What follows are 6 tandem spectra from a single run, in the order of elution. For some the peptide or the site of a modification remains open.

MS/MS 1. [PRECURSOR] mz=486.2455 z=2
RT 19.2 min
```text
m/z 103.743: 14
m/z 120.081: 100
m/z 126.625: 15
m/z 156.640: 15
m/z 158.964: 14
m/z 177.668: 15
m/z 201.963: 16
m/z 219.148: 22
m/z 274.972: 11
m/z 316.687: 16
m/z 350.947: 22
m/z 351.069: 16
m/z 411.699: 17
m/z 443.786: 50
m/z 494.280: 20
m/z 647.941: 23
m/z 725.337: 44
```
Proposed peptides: unidentified

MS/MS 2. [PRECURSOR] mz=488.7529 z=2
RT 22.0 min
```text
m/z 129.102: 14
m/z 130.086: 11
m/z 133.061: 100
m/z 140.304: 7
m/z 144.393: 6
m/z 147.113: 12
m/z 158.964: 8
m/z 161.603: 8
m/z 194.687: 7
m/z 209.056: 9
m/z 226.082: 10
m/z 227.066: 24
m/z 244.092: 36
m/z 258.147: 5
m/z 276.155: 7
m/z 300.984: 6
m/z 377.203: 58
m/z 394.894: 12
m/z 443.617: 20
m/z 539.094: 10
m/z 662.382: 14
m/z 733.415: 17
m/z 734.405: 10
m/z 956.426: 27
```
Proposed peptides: {"DQAATITEK": "95%"}
Modifications: none
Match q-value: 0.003
Interpreted peaks: 377.203 y3, 244.092 b2, 227.066 b2-NH3, 733.415 y7, 129.102 y1-H2O, 662.382 y6, 147.113 y1, 130.086 y1-NH3, 226.082 b2-H2O, 276.155 y2, 258.147 y2-H2O

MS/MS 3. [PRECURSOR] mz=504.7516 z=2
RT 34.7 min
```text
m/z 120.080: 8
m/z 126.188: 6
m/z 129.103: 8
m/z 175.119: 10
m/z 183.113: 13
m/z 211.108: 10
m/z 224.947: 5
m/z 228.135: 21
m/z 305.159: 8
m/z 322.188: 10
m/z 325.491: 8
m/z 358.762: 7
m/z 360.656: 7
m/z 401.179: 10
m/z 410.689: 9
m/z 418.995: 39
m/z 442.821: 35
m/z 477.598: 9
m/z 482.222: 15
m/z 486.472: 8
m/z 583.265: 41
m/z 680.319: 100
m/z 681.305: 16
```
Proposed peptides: {"LNTPTC[Carbamidomethyl]FR": "98%"}
Modifications: carbamidomethylation on C6
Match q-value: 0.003
Interpreted peaks: 680.319 y5, 583.265 y4, 228.135 b2, 482.222 y3, 175.119 y1, 211.108 b2-NH3, 322.188 y2, 120.080 immonium F, 305.159 y2-NH3

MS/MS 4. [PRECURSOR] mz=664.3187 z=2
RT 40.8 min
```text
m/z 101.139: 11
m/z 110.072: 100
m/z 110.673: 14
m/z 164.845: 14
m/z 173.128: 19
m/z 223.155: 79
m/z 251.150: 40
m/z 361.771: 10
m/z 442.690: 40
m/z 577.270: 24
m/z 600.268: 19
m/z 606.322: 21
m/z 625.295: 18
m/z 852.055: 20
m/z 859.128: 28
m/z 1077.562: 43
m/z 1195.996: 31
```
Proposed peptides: unknown

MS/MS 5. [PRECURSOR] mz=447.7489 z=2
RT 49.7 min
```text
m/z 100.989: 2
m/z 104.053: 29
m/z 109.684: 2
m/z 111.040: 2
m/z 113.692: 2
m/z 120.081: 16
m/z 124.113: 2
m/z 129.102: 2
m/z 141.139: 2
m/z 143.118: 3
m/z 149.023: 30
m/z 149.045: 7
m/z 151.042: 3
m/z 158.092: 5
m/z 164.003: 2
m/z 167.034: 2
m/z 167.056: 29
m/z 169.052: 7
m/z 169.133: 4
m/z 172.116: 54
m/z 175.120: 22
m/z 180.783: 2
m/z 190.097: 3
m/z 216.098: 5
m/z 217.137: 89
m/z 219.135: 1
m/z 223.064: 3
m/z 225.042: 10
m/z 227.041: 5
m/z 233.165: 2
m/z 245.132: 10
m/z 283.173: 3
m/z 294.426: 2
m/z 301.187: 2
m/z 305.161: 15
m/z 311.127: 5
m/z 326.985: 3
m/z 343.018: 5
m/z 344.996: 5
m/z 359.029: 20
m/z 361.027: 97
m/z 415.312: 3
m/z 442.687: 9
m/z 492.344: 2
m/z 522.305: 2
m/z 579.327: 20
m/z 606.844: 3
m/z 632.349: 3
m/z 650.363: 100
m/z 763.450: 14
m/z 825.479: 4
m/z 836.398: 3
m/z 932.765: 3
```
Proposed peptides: {"MIAGSLFR": "95%"}
Modifications: none
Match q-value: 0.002
Interpreted peaks: 650.363 y6, 217.137 a2, 104.053 immonium M, 175.120 y1, 579.327 y5, 120.081 immonium F, 305.161 y2-NH3, 763.450 y7, 245.132 b2, 216.098 AGS internal, 158.092 y1-NH3, 632.349 y6-H2O, 522.305 y4

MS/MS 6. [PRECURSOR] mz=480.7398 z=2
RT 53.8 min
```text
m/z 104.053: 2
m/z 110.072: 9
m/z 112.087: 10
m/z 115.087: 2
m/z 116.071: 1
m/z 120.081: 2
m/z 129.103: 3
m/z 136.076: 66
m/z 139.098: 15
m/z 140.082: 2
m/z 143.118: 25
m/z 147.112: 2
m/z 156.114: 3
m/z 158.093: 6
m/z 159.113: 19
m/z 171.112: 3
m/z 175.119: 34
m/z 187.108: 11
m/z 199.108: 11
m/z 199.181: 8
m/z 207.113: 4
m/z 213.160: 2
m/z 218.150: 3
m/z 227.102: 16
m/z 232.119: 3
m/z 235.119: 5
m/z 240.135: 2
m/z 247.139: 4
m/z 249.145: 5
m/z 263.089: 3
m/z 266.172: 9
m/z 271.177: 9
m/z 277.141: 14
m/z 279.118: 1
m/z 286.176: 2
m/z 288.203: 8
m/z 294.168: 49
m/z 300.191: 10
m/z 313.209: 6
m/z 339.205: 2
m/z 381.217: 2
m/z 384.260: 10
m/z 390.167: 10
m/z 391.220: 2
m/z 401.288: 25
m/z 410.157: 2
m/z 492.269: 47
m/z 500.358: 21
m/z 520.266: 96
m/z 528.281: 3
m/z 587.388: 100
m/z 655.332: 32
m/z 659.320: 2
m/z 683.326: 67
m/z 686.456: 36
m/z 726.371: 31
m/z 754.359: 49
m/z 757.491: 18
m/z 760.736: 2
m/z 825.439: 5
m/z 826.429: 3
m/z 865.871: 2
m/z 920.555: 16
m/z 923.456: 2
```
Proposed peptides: {"GIMMFYAK": "80%", "other": "20%"}
Interpreted peaks: 136.076 immonium Y, 143.118 a2, 171.112 b2, 528.281 y4, 218.150 y2, 129.103 y1-H2O, 659.320 y5, 120.081 immonium F, 104.053 immonium M, 147.112 y1, 381.217 y3
Probably co-isolated: RHPEYAVSVLLR, charge 3, m/z 480.61; its peaks: 175.119 y1, 288.203 y2, 294.168 b2, 391.220 b3, 401.288 y3, 500.358 y4, 520.266 b4, 587.388 y5, 683.326 b5, 686.456 y6, 754.359 b6, 757.491 y7, 920.555 y8

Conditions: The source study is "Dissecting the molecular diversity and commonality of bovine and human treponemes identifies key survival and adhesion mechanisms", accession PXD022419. The sample: material: cell pellet. Cleaved with trypsin. The experiment used Q Exactive as its mass spectrometer.